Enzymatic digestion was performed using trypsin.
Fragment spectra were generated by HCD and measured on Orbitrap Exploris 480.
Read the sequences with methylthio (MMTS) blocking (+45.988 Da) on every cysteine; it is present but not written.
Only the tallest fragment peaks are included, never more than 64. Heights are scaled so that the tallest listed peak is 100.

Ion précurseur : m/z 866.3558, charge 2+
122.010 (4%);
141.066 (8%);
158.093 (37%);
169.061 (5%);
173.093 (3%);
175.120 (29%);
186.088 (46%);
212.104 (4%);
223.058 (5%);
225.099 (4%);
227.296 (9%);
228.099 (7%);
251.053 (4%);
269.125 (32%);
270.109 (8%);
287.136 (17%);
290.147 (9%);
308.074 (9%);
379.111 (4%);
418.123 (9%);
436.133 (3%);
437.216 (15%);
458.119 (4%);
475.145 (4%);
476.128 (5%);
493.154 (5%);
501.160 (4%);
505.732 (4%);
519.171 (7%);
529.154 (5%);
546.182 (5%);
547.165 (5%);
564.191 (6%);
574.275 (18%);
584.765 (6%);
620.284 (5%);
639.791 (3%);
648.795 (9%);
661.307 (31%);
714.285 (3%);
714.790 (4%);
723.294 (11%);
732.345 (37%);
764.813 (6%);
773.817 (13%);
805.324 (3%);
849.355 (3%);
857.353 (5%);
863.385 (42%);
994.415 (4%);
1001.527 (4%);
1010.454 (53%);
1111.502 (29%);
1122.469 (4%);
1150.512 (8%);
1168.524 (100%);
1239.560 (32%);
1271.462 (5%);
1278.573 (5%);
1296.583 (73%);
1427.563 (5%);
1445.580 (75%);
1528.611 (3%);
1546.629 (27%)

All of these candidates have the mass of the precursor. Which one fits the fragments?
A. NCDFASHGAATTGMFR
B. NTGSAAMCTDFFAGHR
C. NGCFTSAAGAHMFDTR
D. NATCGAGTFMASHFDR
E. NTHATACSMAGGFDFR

D
Series b and y, matched ions: 1 for A, 1 for B, 1 for C, 25 for D and 2 for E.

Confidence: very strong
Annotation: y10+ (1168.524); y13+ (1445.580); y12+ (1296.583); y8+ (1010.454); b2+ (186.088); y7+ (863.385); a2+ (158.093); y6+ (732.345); y11+ (1239.560); b3-H2O+ (269.125); y5+ (661.307); y1+ (175.120); y9+ (1111.502); y14+ (1546.629); y4+ (574.275); b3+ (287.136); y3+ (437.216); y14++ (773.817); y13++ (723.294); b4-H2O+ (418.123); y12++ (648.795); int(TCG) (308.074); y2+ (290.147); y10-H2O+ (1150.512); b3-NH3+ (270.109); y14-H2O++ (764.813); y10++ (584.765); b6+ (564.191); b5+ (493.154); y13-H2O+ (1427.563); int(TC-CO) (223.058); b2-NH3+ (169.061); y12-H2O+ (1278.573); b6-H2O+ (546.182); prec-H2O++ (857.353); y11++ (620.284); b6-NH3+ (547.165); b5-NH3+ (476.128); int(SH) (225.099); b5-H2O+ (475.145); int(TC) (251.053); int(ATCG) (379.111); y13-H2O++ isotope (714.790); y8++ (505.732); y13-H2O++ (714.285); int(AT) (173.093); y12-H2O++ (639.791); b4+ (436.133); y14-H2O+ (1528.611)